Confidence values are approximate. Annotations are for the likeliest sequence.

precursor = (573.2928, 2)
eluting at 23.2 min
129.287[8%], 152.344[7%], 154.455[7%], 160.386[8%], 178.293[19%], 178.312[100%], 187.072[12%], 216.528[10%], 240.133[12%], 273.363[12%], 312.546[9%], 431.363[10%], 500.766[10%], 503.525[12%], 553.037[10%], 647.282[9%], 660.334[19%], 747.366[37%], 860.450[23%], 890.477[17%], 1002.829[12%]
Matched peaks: 660.33 -> y5, 747.37 -> y6 +S, 860.45 -> y7 +L, 187.07 -> b2 +AD
What it could be:
1. ADVLSQDELR | very likely
Molecular formula: C47H80N14O19 | Matched intensity: 25% | Bond coverage: 4 of 9 | From protein: Centriole and centriolar satellite protein OFD1 (OFD1, O75665) | Location: 11-20 | Organism: Homo sapiens | Peptide ends: one end was not made by the enzyme | Residues the ladder does not order: A1-D2, Q6-R10

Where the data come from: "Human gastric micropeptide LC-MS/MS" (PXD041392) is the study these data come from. Taxonomy: Homo sapiens. Experimental condition: material: cells; strain: AGS gastric cancer cell line; extract: 3-10 kDa ultrafiltration fraction. Digestion enzyme: trypsin. Instrument and fragmentation method: Orbitrap Fusion Lumos, HCD.